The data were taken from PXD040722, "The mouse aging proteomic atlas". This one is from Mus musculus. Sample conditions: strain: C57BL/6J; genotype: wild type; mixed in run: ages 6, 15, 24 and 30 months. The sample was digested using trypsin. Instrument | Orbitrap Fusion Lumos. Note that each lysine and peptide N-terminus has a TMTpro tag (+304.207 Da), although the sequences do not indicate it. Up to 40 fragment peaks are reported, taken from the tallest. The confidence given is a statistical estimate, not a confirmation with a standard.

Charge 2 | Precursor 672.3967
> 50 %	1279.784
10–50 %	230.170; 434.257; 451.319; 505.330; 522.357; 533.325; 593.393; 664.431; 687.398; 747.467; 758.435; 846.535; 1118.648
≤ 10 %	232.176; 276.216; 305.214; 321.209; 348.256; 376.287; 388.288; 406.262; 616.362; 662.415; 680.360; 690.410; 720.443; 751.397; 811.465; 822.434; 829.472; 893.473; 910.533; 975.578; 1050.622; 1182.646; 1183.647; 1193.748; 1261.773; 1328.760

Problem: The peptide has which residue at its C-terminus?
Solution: Lysine, symbol K.

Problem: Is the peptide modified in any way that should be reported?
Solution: Yes, the peptide carries oxidation on M3.

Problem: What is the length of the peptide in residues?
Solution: Number of residues: 7.

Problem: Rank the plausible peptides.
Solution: EVM[Oxidation]AAAK
Confidence in the match: 99%

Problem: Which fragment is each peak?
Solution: 305.214 -> intact tag, 406.262 -> a1, 434.257 -> b1, 451.319 -> y1, 505.330 -> a2, 522.357 -> y2, 533.325 -> b2, 593.393 -> y3, 616.362 -> b3-CH4SO, 664.431 -> y4, 680.360 -> b3, 687.398 -> b4-CH4SO, 747.467 -> y5-CH4SO, 751.397 -> b4, 758.435 -> b5-CH4SO, 811.465 -> y5, 822.434 -> b5, 829.472 -> b6-CH4SO, 846.535 -> y6-CH4SO, 893.473 -> b6, 910.533 -> y6

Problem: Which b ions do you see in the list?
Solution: b1, b2, b3, b4, b5 and b6.